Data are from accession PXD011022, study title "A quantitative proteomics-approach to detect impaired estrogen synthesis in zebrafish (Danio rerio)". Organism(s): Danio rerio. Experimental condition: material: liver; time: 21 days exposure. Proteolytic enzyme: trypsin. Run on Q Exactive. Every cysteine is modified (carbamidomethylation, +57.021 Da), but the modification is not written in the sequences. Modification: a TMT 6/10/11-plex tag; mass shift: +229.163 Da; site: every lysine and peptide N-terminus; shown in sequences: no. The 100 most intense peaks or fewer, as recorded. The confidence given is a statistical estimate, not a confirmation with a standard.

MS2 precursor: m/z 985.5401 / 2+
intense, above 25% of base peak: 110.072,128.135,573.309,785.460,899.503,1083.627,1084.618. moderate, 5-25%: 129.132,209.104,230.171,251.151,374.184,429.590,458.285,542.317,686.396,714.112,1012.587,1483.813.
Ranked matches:
* IDDLVGGLAALSELHAF | 0.99
Theoretical neutral mass: 1969.0723 Da
Cleavages seen: 9 of 16
Specificity: one end was not made by the enzyme
Order taken from the database: I1-D2, A10-E13, H15-F17
Peak assignments: 110.072: immonium H; 128.135: reporter; 129.132: reporter; 209.104: internal HA; 230.171: whole tag; 251.151: internal LH; 374.184: y3; 458.285: b2; 573.309: b3; 686.396: b4; 785.460: b5; 899.503: b7; 1012.587: b8; 1083.627: b9; 1483.813: b13